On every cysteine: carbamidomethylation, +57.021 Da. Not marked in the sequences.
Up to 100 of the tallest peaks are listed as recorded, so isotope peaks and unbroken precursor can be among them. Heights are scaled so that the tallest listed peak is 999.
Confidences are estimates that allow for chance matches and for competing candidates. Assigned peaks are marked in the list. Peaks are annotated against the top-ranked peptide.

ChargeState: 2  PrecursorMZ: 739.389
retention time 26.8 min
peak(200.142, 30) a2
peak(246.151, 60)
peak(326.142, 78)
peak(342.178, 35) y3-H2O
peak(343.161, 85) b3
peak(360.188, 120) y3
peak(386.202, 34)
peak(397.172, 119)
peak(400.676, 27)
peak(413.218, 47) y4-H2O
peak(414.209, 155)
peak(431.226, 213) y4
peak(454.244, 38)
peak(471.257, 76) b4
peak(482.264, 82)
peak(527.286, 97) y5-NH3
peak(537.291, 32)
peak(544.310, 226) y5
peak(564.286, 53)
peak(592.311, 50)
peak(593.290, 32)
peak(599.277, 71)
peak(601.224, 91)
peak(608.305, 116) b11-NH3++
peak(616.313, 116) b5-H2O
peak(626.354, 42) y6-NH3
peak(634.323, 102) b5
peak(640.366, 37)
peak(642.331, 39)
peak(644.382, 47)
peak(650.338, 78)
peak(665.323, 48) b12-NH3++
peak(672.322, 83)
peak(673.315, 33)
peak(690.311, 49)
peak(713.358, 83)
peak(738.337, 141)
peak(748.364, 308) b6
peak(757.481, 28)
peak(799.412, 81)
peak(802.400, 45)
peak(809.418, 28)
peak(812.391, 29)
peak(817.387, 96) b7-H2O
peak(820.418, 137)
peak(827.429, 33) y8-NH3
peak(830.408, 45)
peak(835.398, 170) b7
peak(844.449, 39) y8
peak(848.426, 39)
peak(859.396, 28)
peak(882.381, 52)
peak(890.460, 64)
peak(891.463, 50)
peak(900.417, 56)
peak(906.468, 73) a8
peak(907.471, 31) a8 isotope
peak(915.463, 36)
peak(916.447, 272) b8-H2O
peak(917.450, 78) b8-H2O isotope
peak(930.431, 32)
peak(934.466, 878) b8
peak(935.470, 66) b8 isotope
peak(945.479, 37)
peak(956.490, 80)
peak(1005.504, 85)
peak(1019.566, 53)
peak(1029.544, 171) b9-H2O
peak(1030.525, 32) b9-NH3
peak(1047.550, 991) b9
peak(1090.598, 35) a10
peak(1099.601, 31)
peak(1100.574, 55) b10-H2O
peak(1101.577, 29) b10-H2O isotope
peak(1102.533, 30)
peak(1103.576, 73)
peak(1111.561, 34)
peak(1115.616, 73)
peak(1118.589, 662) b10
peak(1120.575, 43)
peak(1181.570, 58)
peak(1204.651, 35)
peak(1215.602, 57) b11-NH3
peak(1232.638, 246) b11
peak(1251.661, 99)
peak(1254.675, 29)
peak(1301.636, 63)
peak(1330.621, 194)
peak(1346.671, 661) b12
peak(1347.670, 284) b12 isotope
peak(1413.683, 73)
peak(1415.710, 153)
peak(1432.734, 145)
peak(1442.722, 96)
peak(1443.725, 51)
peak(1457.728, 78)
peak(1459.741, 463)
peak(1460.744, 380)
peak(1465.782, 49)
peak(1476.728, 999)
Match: NIDKYNSVIANNI
Certainty: confident, 99%
Modifications: none
Molecular formula: C64H104N18O22
Calculated mass: 1476.7573 Da
Explained intensity: 53%
Bond coverage: 10 of 12
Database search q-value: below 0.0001

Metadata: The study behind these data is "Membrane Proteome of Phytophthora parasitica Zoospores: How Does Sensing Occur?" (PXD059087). Taxon: Phytophthora nicotianae. Experimental condition: material: zoospore flagella membrane fraction; time: zoospore stage; medium: V8 liquid medium, then 2% water agar for 7 days, zoospores released in water; extract: membrane-enriched (Mem-PER), SDS-PAGE gel band in-gel tryptic digest. Proteins were proteolysed with trypsin. Analysis was carried out on timsTOF Pro.